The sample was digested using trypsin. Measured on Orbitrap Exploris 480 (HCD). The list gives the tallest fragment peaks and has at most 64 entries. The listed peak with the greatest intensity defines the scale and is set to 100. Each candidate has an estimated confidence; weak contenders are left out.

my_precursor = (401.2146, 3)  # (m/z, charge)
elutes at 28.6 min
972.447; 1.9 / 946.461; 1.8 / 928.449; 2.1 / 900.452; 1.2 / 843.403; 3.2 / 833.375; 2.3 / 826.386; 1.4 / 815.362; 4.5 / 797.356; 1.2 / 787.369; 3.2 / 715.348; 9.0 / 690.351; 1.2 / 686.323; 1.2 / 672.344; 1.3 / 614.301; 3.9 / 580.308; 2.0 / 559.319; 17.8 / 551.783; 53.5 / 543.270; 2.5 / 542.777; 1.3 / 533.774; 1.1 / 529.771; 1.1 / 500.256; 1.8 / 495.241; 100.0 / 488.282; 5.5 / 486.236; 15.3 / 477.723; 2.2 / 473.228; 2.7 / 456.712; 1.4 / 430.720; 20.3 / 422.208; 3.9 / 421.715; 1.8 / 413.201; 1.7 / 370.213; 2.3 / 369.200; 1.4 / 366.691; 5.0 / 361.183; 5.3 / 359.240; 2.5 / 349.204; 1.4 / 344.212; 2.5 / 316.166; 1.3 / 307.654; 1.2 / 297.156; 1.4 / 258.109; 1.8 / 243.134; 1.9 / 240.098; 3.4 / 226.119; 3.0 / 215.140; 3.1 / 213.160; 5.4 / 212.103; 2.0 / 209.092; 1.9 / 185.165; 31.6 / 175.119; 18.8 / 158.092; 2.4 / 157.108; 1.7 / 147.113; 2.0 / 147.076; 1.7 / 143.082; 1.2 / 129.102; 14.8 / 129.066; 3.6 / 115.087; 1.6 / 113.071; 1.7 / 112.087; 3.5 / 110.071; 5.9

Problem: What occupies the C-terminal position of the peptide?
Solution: R = arginine.

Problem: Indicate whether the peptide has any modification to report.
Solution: No, none.

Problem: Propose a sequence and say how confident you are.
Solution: VIEQTNRGER
Match confidence: firm, 99%

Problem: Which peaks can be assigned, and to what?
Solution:
112.087 → imm(R-NH3)
157.108 → y_1-H2O
158.092 → y_1-NH3
175.119 → y_1
185.165 → a_2
213.160 → b_2
215.140 → internal IE-CO
240.098 → internal EQ-H2O
243.134 → internal IE
258.109 → internal EQ
307.654 → y_5-NH3^2
316.166 → y_5^2
361.183 → y_3
366.691 → y_6^2
421.715 → y_7-H2O^2
422.208 → y_7-NH3^2
430.720 → y_7^2
486.236 → y_8-H2O^2
495.241 → y_8^2
500.256 → y_4-NH3
542.777 → y_9-H2O^2
543.270 → y_9-NH3^2
551.783 → y_9^2
614.301 → y_5-NH3
715.348 → y_6-NH3
843.403 → y_7-NH3
972.447 → y_8-NH3